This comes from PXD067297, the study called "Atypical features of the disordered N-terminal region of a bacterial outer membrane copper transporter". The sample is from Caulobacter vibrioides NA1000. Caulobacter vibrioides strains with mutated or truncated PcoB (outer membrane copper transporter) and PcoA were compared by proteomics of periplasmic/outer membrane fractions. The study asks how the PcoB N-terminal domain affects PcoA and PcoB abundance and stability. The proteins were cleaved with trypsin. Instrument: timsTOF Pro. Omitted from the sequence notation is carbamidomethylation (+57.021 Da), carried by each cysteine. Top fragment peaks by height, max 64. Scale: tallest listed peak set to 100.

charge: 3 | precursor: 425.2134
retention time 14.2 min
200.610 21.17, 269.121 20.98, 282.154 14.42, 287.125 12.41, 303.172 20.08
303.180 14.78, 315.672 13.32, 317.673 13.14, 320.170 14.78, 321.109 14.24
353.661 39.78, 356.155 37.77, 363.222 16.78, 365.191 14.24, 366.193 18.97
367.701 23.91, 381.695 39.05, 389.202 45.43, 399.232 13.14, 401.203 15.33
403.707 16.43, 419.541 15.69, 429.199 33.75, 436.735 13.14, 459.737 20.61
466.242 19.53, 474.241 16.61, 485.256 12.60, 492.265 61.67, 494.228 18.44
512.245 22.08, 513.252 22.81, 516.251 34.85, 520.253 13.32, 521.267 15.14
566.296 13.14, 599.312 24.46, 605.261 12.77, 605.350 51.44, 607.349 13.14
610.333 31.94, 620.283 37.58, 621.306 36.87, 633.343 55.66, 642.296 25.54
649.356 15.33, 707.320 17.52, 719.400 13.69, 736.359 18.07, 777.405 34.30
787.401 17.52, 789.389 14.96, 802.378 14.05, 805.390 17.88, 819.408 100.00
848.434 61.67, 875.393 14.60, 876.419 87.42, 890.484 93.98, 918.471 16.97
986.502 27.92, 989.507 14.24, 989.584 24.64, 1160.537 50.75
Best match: LERPHEGVAHE (high)
Mods: none
Elemental formula: C54H84N18O18
Mass error: -2.1 ppm
Explained intensity: 34%
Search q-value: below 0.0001
Source protein: 2-polyprenyl-6-methoxyphenol hydroxylase (CCNA_00106, A0A0H3C4H9)
Protein positions: 211-221
Taxon: Caulobacter vibrioides
Peaks accounted for:
200.610 21.17 ?, 269.121 20.98 ?, 282.154 14.42 ?, 287.125 12.41 ?, 303.172 20.08 ?
303.180 14.78 ?, 315.672 13.32 ?, 317.673 13.14 ?, 320.170 14.78 ?, 321.109 14.24 ?
353.661 39.78 ?, 356.155 37.77 y3, 363.222 16.78 ?, 365.191 14.24 int. GVAH, 366.193 18.97 ?
367.701 23.91 ?, 381.695 39.05 b6++, 389.202 45.43 ?, 399.232 13.14 b3, 401.203 15.33 b7-H2O++
403.707 16.43 ?, 419.541 15.69 precursor-NH3+++, 429.199 33.75 y8-H2O++, 436.735 13.14 ?, 459.737 20.61 b8++
466.242 19.53 ?, 474.241 16.61 ?, 485.256 12.60 ?, 492.265 61.67 ?, 494.228 18.44 y5-H2O
512.245 22.08 y5, 513.252 22.81 ?, 516.251 34.85 y9++, 520.253 13.32 ?, 521.267 15.14 ?
566.296 13.14 ?, 599.312 24.46 ?, 605.261 12.77 ?, 605.350 51.44 a5, 607.349 13.14 ?
610.333 31.94 ?, 620.283 37.58 ?, 621.306 36.87 ?, 633.343 55.66 b5, 642.296 25.54 ?
649.356 15.33 ?, 707.320 17.52 ?, 719.400 13.69 ?, 736.359 18.07 ?, 777.405 34.30 ?
787.401 17.52 ?, 789.389 14.96 ?, 802.378 14.05 b7-NH3, 805.390 17.88 ?, 819.408 100.00 b7
848.434 61.67 ?, 875.393 14.60 y8, 876.419 87.42 ?, 890.484 93.98 ?, 918.471 16.97 b8
986.502 27.92 ?, 989.507 14.24 b9, 989.584 24.64 ?, 1160.537 50.75 y10